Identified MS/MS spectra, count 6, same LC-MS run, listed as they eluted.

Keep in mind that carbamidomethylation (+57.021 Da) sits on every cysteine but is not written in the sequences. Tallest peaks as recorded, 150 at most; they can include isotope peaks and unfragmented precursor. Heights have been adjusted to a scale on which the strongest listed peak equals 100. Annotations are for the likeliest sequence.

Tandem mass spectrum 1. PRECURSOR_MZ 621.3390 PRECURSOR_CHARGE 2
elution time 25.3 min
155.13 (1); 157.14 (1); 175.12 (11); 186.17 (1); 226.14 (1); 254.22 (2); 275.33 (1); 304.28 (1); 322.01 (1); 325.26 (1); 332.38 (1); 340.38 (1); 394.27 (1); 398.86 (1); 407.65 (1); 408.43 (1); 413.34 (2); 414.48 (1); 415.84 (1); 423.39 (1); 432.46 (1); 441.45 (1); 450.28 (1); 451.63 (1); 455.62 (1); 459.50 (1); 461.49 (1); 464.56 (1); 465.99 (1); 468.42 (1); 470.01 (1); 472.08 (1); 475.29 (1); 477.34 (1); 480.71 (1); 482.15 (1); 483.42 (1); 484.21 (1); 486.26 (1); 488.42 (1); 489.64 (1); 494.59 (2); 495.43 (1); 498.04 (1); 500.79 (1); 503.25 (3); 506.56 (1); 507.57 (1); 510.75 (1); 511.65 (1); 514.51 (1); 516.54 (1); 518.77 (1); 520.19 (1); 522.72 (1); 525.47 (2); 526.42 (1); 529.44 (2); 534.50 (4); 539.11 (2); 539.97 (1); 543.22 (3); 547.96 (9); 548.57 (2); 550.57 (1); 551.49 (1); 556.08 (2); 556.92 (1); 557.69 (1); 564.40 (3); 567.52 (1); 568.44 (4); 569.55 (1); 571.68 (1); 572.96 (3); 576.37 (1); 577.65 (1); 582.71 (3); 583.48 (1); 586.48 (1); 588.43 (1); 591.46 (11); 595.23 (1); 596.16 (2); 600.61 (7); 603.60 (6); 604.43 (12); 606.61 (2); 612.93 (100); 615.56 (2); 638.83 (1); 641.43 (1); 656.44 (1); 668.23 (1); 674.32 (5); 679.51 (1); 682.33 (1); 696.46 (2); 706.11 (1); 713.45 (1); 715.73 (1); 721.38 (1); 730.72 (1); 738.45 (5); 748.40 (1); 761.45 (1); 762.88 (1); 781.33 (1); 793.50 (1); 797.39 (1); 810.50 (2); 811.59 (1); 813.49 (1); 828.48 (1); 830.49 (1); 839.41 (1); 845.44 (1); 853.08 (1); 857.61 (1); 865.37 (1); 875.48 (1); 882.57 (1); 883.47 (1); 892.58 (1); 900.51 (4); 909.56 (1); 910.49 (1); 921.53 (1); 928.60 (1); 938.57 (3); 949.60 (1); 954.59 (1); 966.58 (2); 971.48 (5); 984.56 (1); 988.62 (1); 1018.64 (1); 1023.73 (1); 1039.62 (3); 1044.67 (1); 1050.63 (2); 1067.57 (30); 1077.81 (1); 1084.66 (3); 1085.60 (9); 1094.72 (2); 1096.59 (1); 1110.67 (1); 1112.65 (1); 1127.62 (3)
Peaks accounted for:
mz,ion
175.12,y1
674.32,y5
572.96,y10^2+
254.22,b3
568.44,b6
938.57,b9
1067.57,b10
900.51,y7-17
971.48,y8-17
1127.62,y10-17
1039.62,a10
569.55,b6 13C
Best candidate: PGVASRKNQER
ID confidence: 99%
Runners-up: none
Elemental formula: C50H88N20O17
Monoisotopic mass: 1240.6636 Da
Precursor mass error: -0.1 ppm
Bond coverage: 5 of 10
Protein's organism: Pogona vitticeps
Neutral mass: 1240.663 Da
Residues the ladder does not order: G2-V3, A4-R6, K7-Q9

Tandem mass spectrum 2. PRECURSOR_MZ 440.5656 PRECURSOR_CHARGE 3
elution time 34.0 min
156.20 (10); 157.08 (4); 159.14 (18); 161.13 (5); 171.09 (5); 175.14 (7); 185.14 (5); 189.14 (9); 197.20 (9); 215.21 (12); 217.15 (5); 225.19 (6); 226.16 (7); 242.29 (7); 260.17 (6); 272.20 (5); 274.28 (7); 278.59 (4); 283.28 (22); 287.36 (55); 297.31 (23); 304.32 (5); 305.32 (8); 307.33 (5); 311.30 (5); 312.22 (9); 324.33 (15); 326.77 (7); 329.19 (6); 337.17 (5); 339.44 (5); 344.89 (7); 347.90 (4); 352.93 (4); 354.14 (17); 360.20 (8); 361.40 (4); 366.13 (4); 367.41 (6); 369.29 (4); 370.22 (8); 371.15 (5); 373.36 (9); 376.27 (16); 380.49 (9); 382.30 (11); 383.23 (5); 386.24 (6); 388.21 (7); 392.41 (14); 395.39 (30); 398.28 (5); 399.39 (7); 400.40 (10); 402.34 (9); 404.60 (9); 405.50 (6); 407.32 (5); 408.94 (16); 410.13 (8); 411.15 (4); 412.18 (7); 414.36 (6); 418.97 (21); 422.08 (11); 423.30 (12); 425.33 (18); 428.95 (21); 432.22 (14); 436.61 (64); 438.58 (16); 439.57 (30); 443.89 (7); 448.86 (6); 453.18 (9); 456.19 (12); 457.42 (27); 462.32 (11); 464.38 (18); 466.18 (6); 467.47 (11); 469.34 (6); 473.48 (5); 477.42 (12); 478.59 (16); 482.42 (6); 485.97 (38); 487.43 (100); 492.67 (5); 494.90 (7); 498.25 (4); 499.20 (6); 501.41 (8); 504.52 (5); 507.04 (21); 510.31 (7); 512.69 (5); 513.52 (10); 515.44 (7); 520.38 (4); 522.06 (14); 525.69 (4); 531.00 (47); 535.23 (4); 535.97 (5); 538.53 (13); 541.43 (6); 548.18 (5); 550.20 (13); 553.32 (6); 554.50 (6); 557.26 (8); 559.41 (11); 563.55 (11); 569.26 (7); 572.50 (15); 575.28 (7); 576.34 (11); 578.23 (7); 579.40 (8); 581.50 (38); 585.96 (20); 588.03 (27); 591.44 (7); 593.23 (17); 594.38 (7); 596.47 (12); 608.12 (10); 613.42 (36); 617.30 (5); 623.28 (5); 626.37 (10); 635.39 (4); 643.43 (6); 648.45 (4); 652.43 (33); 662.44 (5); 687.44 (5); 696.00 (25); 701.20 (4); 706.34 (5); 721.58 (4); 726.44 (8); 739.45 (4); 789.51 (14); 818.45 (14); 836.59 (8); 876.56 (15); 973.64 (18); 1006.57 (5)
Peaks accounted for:
mz,ion
156.20,y1
312.22,y2
425.33,y3
538.53,y4
652.43,y5
789.51,y6
395.39,y6^2+
876.56,y7
973.64,y8
487.43,y8^2+
531.00,y9^2+
581.50,y10^2+
159.14,b2
260.17,b3
329.19,b4-18
Best candidate: SATSPSHNILRH
ID confidence: 99%
Runners-up: none
Elemental formula: C55H90N20O18
Monoisotopic mass: 1318.6742 Da
Precursor mass error: +0.6 ppm
Bond coverage: 10 of 11
Protein's organism: Pogona vitticeps
Neutral mass: 1318.675 Da
Residues the ladder does not order: S1-A2

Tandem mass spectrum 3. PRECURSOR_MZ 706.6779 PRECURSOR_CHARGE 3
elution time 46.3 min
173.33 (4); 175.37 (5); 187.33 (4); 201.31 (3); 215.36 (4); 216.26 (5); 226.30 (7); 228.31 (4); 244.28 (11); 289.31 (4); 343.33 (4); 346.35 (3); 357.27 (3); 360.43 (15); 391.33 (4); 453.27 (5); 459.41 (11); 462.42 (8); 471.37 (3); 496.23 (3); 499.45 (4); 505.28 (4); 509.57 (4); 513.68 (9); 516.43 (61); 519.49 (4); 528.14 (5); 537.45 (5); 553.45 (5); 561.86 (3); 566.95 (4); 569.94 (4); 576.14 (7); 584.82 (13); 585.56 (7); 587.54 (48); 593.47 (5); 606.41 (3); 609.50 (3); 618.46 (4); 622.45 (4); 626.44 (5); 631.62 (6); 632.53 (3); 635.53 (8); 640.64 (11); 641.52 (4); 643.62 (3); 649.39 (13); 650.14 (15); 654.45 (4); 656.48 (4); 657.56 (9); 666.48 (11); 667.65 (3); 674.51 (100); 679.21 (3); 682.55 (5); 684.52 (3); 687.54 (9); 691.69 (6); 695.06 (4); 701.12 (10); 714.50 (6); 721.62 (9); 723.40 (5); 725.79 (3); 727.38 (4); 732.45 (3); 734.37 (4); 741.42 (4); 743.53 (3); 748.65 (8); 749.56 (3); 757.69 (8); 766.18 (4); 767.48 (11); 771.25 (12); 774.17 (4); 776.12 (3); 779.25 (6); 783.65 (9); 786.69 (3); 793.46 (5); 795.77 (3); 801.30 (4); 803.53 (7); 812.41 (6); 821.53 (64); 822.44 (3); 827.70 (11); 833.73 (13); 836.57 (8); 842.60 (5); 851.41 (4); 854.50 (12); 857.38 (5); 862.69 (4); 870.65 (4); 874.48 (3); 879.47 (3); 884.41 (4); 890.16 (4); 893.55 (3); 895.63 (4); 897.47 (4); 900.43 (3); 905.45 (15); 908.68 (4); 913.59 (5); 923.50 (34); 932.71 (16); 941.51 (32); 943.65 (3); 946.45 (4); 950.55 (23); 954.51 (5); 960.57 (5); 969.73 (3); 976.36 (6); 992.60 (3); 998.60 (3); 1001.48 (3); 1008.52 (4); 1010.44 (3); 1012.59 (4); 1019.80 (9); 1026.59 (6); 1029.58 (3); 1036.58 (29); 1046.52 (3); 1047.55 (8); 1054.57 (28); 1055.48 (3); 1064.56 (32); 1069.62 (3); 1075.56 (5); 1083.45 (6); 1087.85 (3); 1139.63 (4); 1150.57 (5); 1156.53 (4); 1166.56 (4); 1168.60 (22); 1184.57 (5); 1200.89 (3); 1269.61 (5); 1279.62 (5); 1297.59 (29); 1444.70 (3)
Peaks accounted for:
mz,ion
289.31,y2
360.43,y3
459.41,y4
516.43,y5
587.54,y6
674.51,y7
821.53,y8
950.55,y9
1064.56,y10
635.53,y18^3+
537.45,b5
666.48,b6
767.48,b7
854.50,b8
941.51,b9
1054.57,b10
1168.60,b11
584.82,b11^2+
1297.59,b12
1444.70,b13
656.48,y7-18
803.53,y8-18
836.57,b8-18
923.50,b9-18
1036.58,b10-18
640.64,b12-18^2+
757.69,b14-18^2+
244.28,a3
649.39,b12^2+ or b6-17
701.12,prec-18^3+
667.65,b6 13C
822.44,y8 13C
1055.48,b10 13C
Best candidate: LTGQHETSSINEFSAGVANR
ID confidence: 99%
Runners-up: none
Elemental formula: C88H140N28O33
Monoisotopic mass: 2117.0138 Da
Precursor mass error: -0.9 ppm
Bond coverage: 15 of 19
Protein's organism: Pogona vitticeps
Neutral mass: 2117.012 Da
Residues the ladder does not order: L1-T2, G3-H5, N19-R20

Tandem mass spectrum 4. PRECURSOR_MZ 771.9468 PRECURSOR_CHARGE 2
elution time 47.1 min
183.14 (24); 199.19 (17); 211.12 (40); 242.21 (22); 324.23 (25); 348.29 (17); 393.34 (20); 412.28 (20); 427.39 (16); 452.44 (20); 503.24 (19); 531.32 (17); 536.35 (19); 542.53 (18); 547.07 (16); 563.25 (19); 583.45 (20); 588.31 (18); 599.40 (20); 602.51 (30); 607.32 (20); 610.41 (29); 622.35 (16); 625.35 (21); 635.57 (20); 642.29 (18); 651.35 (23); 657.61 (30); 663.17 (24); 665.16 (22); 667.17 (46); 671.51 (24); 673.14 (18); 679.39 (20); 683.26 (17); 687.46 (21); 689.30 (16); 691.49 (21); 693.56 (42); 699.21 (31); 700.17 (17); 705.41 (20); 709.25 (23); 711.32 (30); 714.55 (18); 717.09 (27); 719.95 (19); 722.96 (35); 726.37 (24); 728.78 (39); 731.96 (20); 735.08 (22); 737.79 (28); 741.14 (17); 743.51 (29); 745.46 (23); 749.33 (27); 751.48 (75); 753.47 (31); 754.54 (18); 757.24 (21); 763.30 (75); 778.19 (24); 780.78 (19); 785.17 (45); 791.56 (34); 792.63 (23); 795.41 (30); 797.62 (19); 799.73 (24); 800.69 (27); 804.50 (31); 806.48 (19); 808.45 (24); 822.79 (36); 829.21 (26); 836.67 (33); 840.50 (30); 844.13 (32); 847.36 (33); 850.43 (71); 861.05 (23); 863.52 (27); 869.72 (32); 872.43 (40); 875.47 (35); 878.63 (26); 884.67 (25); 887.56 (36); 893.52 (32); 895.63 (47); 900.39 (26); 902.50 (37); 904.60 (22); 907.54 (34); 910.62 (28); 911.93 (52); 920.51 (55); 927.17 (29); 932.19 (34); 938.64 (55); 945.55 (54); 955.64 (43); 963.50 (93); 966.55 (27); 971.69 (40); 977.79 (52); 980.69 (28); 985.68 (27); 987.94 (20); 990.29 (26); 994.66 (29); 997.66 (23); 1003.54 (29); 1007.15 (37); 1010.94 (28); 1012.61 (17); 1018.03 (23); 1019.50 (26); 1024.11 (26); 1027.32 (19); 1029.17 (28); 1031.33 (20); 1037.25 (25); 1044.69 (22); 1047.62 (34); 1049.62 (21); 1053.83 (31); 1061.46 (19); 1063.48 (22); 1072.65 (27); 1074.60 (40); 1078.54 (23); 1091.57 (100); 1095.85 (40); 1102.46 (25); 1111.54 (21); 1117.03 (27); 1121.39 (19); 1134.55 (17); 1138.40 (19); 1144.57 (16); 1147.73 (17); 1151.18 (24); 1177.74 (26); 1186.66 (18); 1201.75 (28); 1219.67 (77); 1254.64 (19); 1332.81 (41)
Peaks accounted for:
mz,ion
348.29,y3
536.35,y5
751.48,y7
850.43,y8
963.50,y9
1091.57,y10
1219.67,y11
1332.81,y12
667.17,y12^2+
211.12,b2
324.23,b3
452.44,b4
693.56,b6
893.52,b8
1177.74,b11-18
183.14,a2
763.30,prec-18^2+
Best candidate: PILKQLVTNSTNSK
ID confidence: 99%
Runners-up: none
Elemental formula: C67H119N19O22
Monoisotopic mass: 1541.8777 Da
Precursor mass error: +0.9 ppm
Bond coverage: 9 of 13
Protein's organism: Pogona vitticeps
Neutral mass: 1541.879 Da
Residues the ladder does not order: P1-I2, S10-T11, N12-K14

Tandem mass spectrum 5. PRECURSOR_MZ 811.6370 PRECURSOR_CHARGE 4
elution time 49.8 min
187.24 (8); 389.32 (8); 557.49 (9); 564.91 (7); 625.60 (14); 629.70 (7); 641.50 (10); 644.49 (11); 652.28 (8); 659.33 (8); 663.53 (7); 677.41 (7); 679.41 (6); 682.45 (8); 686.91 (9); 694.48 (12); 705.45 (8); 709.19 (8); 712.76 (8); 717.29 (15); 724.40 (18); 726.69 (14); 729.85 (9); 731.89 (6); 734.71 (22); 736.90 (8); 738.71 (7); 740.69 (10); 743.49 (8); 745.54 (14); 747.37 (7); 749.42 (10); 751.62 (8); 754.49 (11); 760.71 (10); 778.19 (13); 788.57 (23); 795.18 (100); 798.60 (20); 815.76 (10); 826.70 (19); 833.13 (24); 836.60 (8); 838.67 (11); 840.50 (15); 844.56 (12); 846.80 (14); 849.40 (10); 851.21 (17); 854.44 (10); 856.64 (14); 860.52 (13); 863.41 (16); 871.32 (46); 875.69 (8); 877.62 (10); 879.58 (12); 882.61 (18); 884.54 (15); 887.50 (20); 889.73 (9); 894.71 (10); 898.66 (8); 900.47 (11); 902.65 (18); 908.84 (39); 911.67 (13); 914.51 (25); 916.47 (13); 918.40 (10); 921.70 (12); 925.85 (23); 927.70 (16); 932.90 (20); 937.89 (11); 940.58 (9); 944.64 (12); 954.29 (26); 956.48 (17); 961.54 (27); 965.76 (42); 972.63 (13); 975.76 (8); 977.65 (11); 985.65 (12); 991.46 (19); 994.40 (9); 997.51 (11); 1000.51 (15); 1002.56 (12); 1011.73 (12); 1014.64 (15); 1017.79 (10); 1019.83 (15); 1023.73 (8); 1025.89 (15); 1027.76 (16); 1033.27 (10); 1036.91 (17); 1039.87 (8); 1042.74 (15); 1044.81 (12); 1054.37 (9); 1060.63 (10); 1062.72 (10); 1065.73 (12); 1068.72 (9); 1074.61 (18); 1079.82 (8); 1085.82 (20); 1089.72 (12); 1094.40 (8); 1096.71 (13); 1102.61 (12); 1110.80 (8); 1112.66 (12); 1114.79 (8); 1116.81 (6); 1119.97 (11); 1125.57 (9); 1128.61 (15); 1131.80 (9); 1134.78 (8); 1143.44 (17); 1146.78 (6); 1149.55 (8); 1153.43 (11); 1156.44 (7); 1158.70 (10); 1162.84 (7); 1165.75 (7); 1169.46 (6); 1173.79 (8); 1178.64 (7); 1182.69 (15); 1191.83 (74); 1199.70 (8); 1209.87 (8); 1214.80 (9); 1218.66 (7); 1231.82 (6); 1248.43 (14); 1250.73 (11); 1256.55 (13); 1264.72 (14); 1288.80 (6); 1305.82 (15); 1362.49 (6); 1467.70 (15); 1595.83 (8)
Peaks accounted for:
mz,ion
694.48,y6
914.51,y8
1128.61,y10
564.91,y10^2+
1467.70,y13
1595.83,y15
798.60,y15^2+
991.46,y18^2+
1085.82,y20^2+
1191.83,y22^2+
795.18,y22^3+
1248.43,y23^2+
1305.82,y24^2+
1362.49,y25^2+
908.84,y25^3+
187.24,b2
749.42,b7
1074.61,b10
1165.75,b22^2+
965.76,b27^3+
677.41,y6-17
1143.44,b11-18 or y21^2+
Best candidate: VSSSCLDLPDSTEEKGAPIETLGYHHASSR
ID confidence: 99%
Runners-up: none
Elemental formula: C136H215N39O51S
Monoisotopic mass: 3242.5150 Da
Precursor mass error: +1.2 ppm
Bond coverage: 13 of 29
Protein's organism: Pogona vitticeps
Neutral mass: 3242.519 Da
Residues the ladder does not order: V1-S2, S3-C5, P9-D10, S11-T12, E13-K15, G16-A17, P18-E20, T21-L22, G23-Y24, H25-A27, S28-R30

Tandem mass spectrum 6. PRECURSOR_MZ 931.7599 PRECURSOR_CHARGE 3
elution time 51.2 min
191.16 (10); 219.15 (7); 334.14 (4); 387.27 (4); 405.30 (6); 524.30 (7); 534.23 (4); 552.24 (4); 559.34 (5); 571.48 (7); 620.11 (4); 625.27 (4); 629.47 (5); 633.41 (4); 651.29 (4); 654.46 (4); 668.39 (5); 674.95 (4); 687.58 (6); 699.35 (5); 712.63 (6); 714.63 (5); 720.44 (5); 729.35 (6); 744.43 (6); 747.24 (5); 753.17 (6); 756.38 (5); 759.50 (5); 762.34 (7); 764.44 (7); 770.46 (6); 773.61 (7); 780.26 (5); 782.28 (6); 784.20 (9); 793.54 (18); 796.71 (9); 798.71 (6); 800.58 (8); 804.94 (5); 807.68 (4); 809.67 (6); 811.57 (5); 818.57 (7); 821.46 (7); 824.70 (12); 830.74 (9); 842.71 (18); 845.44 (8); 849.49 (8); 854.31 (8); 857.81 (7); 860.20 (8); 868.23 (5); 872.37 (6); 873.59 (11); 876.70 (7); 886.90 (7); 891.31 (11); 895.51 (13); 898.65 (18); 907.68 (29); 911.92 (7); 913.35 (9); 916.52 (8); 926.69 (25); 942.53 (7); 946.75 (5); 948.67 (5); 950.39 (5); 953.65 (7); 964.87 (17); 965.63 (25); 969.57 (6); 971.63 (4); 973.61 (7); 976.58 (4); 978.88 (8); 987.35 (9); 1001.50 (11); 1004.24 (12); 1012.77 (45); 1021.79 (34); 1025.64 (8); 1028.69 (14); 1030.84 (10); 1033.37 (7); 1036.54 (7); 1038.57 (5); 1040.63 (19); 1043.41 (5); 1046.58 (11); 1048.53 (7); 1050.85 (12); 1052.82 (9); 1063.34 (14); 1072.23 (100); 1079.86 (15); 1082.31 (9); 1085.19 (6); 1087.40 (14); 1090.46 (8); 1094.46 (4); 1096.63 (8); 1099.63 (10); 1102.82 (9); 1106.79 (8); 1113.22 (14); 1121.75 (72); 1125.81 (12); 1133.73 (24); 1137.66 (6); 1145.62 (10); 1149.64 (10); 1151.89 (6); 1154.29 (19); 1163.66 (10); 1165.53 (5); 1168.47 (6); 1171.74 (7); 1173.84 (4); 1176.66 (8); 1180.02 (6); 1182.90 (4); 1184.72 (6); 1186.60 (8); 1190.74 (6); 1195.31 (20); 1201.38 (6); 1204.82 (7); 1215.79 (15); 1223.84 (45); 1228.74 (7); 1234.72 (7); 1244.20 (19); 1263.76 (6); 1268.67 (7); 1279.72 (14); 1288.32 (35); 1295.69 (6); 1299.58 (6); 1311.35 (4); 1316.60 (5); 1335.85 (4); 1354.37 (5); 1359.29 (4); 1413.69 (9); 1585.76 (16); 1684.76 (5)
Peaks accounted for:
mz,ion
559.34,y4
824.70,y6
953.65,y7
1040.63,y8
1413.69,y11
1585.76,y13
793.54,y13^2+
1684.76,y14
842.71,y14^2+
907.68,y15^2+
964.87,y16^2+
1021.79,y17^2+
1072.23,y18^2+
1121.75,y19^2+
1195.31,y20^2+
1223.84,y21^2+
1288.32,y22^2+
219.15,b2
552.24,b5
651.29,b6
898.65,y15-18^2+
534.23,b5-18
191.16,a2
Best candidate: SMEGFVTLDEVGDEEDSEHQKQRK
ID confidence: 99%
Runners-up: none
Elemental formula: C115H181N33O46S
Monoisotopic mass: 2792.2559 Da
Precursor mass error: +0.7 ppm
Bond coverage: 15 of 23
Protein's organism: Pogona vitticeps
Neutral mass: 2792.258 Da
Residues the ladder does not order: S1-M2, G12-D13, E14-D16, H19-Q20, K21-K24

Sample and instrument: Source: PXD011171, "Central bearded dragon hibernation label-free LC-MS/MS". Source species: Pogona vitticeps. Enzymatic digestion was performed using trypsin. Instrument | Orbitrap Fusion Lumos. Fragment masses are of low resolution, good to about 0.5 m/z.